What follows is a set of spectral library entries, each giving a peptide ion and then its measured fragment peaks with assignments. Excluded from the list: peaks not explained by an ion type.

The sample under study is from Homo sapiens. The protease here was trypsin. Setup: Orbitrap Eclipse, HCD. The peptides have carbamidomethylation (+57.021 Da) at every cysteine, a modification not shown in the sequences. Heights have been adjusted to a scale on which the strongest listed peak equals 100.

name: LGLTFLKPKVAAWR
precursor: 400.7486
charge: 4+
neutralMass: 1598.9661
mzs: [120.080,143.117,158.092,159.091,171.112,175.118,187.144,197.127,215.139,221.128,226.155,233.165,242.185,249.123,254.149,261.159,272.160,361.198,362.207,414.248,419.226,432.236,439.599,478.296,490.300,503.272,534.839,602.341,608.372,658.896,730.436,810.463,827.488,955.576,1068.676]
intensities: [10,68,3,3,19,14,4,2,4,25,14,7,13,28,6,3,7,7,5,16,3,14,2,17,3,34,11,23,18,30,9,5,100,9,4]
label: ["Imm-F","a2","y1-NH3","Imm-W","b2","y1","LT-CO internal","LT-H2O internal","LT internal","TF-CO internal","KP internal","FL-CO internal","LK internal","TF internal","GLT-H2O internal","FL internal","GLT internal","y2","LTF internal","y7²⁺","GLTF internal","y3","y11³⁺","y8²⁺","TFLK internal","y4","y9²⁺","y5","y10²⁺","y11²⁺","y6","y7-NH3","y7","y8","y9"]
Conf.: secure

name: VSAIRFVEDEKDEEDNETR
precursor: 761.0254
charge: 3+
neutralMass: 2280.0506
mzs: [159.112,175.119,187.107,240.133,276.166,405.209,519.252,527.328,568.246,623.762,632.770,686.350,690.288,690.785,695.355,755.024,763.323,773.468,824.398,874.353,881.915,892.366,902.507,989.380,1003.465,1007.393,1017.538,1039.472,1091.498,1092.005,1135.498,1146.578]
intensities: [6,11,6,19,35,6,29,5,25,24,38,8,6,7,29,30,32,16,5,7,10,42,23,6,13,100,87,6,16,24,8,53]
label: ["a2","y1","b2","b3-H2O","y2","y3","y4","b5","y9²⁺","y10-H2O²⁺","y10²⁺","b12-H2O²⁺","y11²⁺","y11²⁺ 13C","b12²⁺","precursor-H2O³⁺","y6","b7","b14²⁺","y7-H2O","b15²⁺","y7","b8","y8-H2O","b17²⁺","y8","b9","y17-NH3²⁺","y18²⁺","y18²⁺ 13C","y9","b10"]
Conf.: secure

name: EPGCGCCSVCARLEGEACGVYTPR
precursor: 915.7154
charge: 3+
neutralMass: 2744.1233
mzs: [133.043,190.065,199.108,209.092,218.060,255.146,272.172,373.221,388.177,426.145,435.115,483.168,536.284,643.198,692.375,754.371,789.889,821.344,852.405,861.397,869.904,872.703,919.440,923.442,953.952,962.955,1034.469,1042.969,1052.491,1109.502,1122.983,1142.981,1151.495,1231.510,1232.014,1238.539,1260.016,1351.627,1352.621,1376.505]
intensities: [6,6,6,20,9,5,9,7,6,13,3,13,11,16,16,18,28,3,18,5,77,21,28,23,4,62,6,77,4,31,40,6,100,7,13,15,32,7,7,5]
label: ["Imm-C(cam)","GC-CO internal","a2","b2-H2O","GC internal","y2-NH3","y2","y3","CAR internal","b4-H2O","GCGC internal","b5-H2O","y4","b6-H2O","y6","y13²⁺","y14²⁺","y21³⁺","y7","y15-NH3²⁺","y15²⁺","y23³⁺","y16²⁺","y8","y17-H2O²⁺","y17²⁺","y9-H2O","y18²⁺","y9","y10","y19²⁺","y20-NH3²⁺","y20²⁺","y21²⁺","y21²⁺ 13C","y11","y22²⁺","y12","y12 13C","b12-H2O"]
Conf.: secure